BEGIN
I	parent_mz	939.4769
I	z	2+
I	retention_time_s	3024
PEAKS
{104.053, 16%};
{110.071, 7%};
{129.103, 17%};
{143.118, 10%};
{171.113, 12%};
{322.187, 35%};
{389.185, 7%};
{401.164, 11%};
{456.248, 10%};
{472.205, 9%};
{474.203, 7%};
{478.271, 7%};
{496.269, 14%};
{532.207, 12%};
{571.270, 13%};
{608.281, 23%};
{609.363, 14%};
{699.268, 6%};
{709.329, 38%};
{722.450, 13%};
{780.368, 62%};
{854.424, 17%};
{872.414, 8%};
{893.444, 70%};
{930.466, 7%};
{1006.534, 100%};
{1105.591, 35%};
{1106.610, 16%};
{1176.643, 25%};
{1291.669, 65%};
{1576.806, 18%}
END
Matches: {"GIMN(+0.98)GIDAVILATGNDFR": "98%"}
Mass error: +2.1 ppm
Explained intensity: 78%
Backbone bonds with an ion: 12 of 17
Protein match: 3-hydroxy-3-methylglutaryl coenzyme A reductase (Celly_0794, F0RCE9)
Position in protein: 281-298
Taxon: Cellulophaga lytica
Labelled peaks:
104.053  imm M
143.118  a2+
171.113  b2+
322.187  y2+
474.203  b5+
608.281  y5+
709.329  y6+
780.368  y7+
854.424  y16++
872.414  b9+
893.444  y8+
930.466  prec-H2O++
1006.534  y9+
1105.591  y10+
1176.643  y11+
1291.669  y12+
1576.806  y15+

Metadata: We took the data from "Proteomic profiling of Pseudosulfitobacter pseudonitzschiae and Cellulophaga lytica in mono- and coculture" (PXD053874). The study covers Cellulophaga lytica and Pseudosulfitobacter pseudonitzschiae. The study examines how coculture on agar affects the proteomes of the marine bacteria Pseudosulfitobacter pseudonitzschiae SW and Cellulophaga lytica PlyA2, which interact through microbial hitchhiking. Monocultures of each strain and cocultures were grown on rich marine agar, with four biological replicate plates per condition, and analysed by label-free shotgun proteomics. Conditions of this sample: material: cells from agar colonies; medium: RMAR agar (1.2% agar). The peptides come from proteins digested with trypsin. Mass spectrometer: Orbitrap Exploris 480. Fragmentation method: HCD.